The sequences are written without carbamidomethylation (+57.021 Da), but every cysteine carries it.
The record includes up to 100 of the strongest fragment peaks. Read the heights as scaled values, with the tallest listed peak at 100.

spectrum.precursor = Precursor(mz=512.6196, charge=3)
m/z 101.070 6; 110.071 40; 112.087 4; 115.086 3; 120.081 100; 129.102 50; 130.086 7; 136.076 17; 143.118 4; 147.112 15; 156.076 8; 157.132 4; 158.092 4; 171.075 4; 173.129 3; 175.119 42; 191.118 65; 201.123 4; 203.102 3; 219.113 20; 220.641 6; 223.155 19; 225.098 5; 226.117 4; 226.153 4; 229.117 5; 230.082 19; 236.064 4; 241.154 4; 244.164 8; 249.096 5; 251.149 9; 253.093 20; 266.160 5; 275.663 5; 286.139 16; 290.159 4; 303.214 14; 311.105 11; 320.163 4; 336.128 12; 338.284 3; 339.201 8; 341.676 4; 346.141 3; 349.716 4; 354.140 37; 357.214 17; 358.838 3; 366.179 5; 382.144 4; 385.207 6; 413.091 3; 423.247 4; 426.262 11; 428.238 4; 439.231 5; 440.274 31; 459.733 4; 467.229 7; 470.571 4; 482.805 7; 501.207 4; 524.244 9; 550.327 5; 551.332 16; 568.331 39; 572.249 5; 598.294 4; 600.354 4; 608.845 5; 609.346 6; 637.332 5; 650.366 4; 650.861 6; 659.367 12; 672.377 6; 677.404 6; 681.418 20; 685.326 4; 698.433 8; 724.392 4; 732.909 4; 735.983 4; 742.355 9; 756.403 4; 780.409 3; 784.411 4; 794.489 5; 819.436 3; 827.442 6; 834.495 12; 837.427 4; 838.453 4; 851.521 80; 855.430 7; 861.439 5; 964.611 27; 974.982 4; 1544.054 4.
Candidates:
- AFTDHIGLIQHKR (confidence 99%)
Formula: C69H110N22O18
Monoisotopic mass: 1534.8368 Da
Precursor error: +0.1 ppm
Backbone bonds with an ion: 12 of 12
Residues the ladder does not order: none
Marked peaks: Q immonium (101.070); H immonium (110.071); R-NH3 immonium (112.087); F immonium (120.081); y1-NH3 (158.092); y1 (175.119); a2 (191.118); b2 (219.113); y3 2+ (220.641); internal HI-CO (223.155); internal DH-CO (225.098); internal HI (251.149); internal DH (253.093); internal HK (266.160); y2 (303.214); b3 (320.163); internal TDH-H2O (336.128); internal TDH (354.140); internal DHI (366.179); y3-NH3 (423.247); y7 2+ (426.262); y3 (440.274); y8 2+ (482.805); internal FTDH (501.207); y9 2+ (551.332); y4 (568.331); b5 (572.249); y10 2+ (608.845); y10 2+ isotope (609.346); y11-H2O 2+ (650.366); y11-NH3 2+ (650.861); y11 2+ (659.367); b12-H2O 2+ (672.377); y5 (681.418); b6 (685.326); y12-NH3 2+ (724.392); y12 2+ (732.909); b7 (742.355); y6 (794.489); a8 (827.442); y7-NH3 (834.495); b8-H2O (837.427); y7 (851.521); b8 (855.430); y8 (964.611)

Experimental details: Recorded for this sample: run type: standard. The technique used to fragment the peptides was HCD. The peptides are synthetic standards.